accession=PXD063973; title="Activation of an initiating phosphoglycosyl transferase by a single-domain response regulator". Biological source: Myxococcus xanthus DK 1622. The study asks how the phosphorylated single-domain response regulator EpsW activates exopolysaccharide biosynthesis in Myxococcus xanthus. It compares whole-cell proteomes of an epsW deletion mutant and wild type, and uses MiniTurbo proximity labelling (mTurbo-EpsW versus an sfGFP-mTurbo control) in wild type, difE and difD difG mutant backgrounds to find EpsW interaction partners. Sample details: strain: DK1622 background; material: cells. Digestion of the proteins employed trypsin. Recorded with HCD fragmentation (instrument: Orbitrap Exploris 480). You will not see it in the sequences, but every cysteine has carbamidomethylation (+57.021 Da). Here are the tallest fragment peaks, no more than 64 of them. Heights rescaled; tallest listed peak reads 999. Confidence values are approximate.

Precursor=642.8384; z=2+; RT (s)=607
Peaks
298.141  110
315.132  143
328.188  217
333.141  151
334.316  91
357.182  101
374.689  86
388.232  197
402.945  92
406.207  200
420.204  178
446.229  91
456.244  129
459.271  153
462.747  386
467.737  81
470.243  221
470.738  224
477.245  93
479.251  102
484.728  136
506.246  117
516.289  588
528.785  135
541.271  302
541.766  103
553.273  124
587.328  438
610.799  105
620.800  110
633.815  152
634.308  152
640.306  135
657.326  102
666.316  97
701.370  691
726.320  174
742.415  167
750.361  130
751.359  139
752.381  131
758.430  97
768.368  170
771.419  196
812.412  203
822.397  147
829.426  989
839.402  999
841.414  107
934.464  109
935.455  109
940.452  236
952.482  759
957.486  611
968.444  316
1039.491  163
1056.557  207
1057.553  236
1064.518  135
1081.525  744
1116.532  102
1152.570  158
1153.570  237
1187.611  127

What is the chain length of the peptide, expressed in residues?
It contains 13 residues.

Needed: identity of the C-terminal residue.
The residue is arginine (R).

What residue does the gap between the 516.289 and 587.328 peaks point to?
Gap 71.039: alanine (A), residue mass 71.037.

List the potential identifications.
1. VEVQQNAGAAAAR (0.99)

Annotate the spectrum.
388.232,y4+
459.271,y5+
516.289,y6+
587.328,y7+
701.370,y8+
829.426,y9+
957.486,y10+
479.251,y10++
1056.557,y11+
528.785,y11++
328.188,b3+
456.244,b4+
812.412,y9-NH3+
940.452,y10-NH3+
470.738,y10-NH3++
1057.553,y11+ 13C